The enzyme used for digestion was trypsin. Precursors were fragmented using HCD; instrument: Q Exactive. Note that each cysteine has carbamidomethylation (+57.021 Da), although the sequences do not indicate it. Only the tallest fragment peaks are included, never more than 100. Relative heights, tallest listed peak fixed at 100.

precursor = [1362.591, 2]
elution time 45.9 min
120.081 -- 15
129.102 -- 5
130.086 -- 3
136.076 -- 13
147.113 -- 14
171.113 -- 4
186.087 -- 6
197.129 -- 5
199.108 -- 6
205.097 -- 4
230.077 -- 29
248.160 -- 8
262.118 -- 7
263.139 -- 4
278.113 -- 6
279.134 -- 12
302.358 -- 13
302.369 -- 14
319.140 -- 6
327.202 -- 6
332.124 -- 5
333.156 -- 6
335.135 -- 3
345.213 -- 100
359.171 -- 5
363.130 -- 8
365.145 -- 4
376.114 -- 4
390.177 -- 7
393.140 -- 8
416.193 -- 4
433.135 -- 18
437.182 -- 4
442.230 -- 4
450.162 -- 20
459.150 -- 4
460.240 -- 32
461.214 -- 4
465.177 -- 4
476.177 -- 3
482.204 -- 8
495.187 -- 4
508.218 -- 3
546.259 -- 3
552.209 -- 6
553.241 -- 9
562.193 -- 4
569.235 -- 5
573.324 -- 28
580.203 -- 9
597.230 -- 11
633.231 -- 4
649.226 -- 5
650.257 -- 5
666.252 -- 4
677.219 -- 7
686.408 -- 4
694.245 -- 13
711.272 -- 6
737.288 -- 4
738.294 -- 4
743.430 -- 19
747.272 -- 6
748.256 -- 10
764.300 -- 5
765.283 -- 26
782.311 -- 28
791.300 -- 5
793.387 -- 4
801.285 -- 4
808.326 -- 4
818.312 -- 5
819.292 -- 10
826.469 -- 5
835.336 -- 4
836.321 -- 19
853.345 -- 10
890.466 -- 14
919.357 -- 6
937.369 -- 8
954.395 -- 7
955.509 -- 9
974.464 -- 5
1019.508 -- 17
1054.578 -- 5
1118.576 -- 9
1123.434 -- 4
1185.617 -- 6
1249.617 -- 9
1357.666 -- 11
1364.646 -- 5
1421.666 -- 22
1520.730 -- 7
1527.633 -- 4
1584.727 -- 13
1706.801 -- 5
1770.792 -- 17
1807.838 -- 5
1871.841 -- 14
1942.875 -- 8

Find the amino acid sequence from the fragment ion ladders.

The neutral mass of the precursor (m/z 1362.591, 2+) is 2723.167 Da.

The y-ion series, read from the C-terminus, with a start of 19.018 (water plus a proton):
y1 147.113: +128.095 = K
y2 248.160: +101.047 = T
y3 345.213: +97.053 = P
y4 460.240: +115.027 = D
y5 573.324: +113.084 = L/I
y6 686.408: +113.084 = L/I
y7 743.430: +57.022 = G
y8 890.466: +147.036 = M(+15.99)
y9 1019.508: +129.042 = E
y10 1118.576: +99.068 = V
y11 1249.617: +131.041 = M
y12 1364.646: +115.029 = D
y13 1421.666: +57.020 = G
y14 1584.727: +163.061 = Y
y? 1770.792: +186.065 = a gap that fits W, or A + D, or E + G (order open)
y? 1871.841: +101.049 = T
y? 1942.875: +71.034 = A
From the last y ion to the whole peptide (MH+): 781.30 = a gap (residues unknown)

b series from the N-terminal end, starting value H+ (1.007):
b2 230.077: +229.070 = a gap that fits D + N (order open)
b3 393.140: +163.063 = Y
b4 450.162: +57.022 = G
b5 597.230: +147.068 = F
b6 711.272: +114.042 = N
b7 782.311: +71.039 = A
b8 853.345: +71.034 = A
b9 954.395: +101.050 = T

So far the sequence reads {229.070}YGFNAAT{186.065}YGDMVEM[Oxidation]GLLDPTK, with masses in place of the unread parts. L stands for leucine or isoleucine, which have the same mass.

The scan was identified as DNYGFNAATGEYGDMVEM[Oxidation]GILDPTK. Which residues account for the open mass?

- DN: calculated 229.070, observed 229.070
- GE: calculated 186.064, observed 186.065
Peptide mass: 2723.173 Da (calculated).

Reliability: confident, 98%
Peak assignments:
120.081,immonium F
129.102,y1-H2O
130.086,y1-NH3
136.076,immonium Y
147.113,y1
171.113,GI internal
186.087,NA internal
199.108,PT internal
205.097,GF internal
230.077,b2
248.160,y2
262.118,FN internal
278.113,NY internal
319.140,GFN internal
327.202,y3-H2O
333.156,FNA internal
335.135,NYG internal
345.213,y3
365.145,a3
376.114,b3-NH3
390.177,GFNA internal
393.140,b3
433.135,b4-NH3
442.230,y4-H2O
450.162,b4
460.240,y4
482.204,NYGF internal
569.235,a5
573.324,y5
580.203,b5-NH3
597.230,b5
686.408,y6
694.245,b6-NH3
711.272,b6
743.430,y7
764.300,b7-H2O
765.283,b7-NH3
782.311,b7
826.469,y8-CH4SO
835.336,b8-H2O
836.321,b8-NH3
853.345,b8
890.466,y8
937.369,b9-NH3
954.395,b9
955.509,y9-CH4SO
1019.508,y9
1054.578,y10-CH4SO
1118.576,y10
1123.434,b11-NH3
1185.617,y11-CH4SO
1249.617,y11
1357.666,y13-CH4SO
1364.646,y12
1421.666,y13
1520.730,y14-CH4SO
1584.727,y14
1706.801,y16-CH4SO
1770.792,y16
1807.838,y17-CH4SO
1871.841,y17
1942.875,y18